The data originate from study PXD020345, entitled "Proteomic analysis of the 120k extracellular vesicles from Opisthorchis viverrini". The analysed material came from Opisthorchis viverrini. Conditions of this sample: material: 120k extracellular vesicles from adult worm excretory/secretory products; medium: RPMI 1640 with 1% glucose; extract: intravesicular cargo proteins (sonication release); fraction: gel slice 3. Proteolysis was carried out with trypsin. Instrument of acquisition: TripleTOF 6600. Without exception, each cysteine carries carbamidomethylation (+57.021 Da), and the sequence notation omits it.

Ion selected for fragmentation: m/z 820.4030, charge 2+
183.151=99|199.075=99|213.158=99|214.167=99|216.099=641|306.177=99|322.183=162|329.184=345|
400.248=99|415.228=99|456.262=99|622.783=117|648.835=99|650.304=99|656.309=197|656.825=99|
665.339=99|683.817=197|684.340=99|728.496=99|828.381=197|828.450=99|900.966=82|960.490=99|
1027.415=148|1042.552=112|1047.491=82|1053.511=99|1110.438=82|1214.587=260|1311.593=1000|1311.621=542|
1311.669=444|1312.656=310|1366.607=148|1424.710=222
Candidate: SQLPSDALYVEDFR
Estimated probability: 0.90
PTMs: none
Error: +1.5 ppm
Explained intensity: 40%
Organism: Opisthorchis viverrini
Measured neutral mass: 1638.791 Da
Explained peaks:
| m/z | ion |
|---|---|
| 322.18 | y2 |
| 665.34 | y5 |
| 828.38 | y6 |
| 1214.59 | y10 |
| 1311.62 | y11 |
| 656.31 | y11^2 |
| 1424.71 | y12 |
| 216.10 | b2 |
| 329.18 | b3 |
| 199.08 | b2-17 |